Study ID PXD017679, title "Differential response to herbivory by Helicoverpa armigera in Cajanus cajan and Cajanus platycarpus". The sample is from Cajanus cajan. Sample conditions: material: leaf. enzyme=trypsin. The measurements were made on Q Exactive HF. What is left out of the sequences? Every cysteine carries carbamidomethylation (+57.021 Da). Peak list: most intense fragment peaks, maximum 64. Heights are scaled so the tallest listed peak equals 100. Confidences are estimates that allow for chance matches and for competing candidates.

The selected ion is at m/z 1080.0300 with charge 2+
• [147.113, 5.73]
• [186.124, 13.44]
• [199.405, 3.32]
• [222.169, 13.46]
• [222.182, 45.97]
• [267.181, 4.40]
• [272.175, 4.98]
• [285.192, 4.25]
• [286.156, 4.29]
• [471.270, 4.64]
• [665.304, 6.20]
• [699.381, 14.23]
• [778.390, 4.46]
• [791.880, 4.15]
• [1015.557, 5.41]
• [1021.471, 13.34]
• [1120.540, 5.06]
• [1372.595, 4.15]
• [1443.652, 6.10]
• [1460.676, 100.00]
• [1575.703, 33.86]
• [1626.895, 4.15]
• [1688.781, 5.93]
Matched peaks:
- y6, 665.304
- y7 +I, 778.390
- y9 +NE, 1021.471
- y10 +V, 1120.540
- y13 +PNE, 1460.676
- y14 +D, 1575.703
- y15 +L, 1688.781
- b2 +GK, 186.124
- b3 +V, 285.192
- b4 +W, 471.270
- b6 +LD, 699.381
- y13-NH3, 1443.652
- b3-H2O, 267.181
- internal-VW, 286.156
Match: GKVWLDPNEVNEISMANSR, almost certain
Precursor mass error: -1.0 ppm | Explained intensity: 71% | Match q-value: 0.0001 | Precursor neutral mass: 2158.045 Da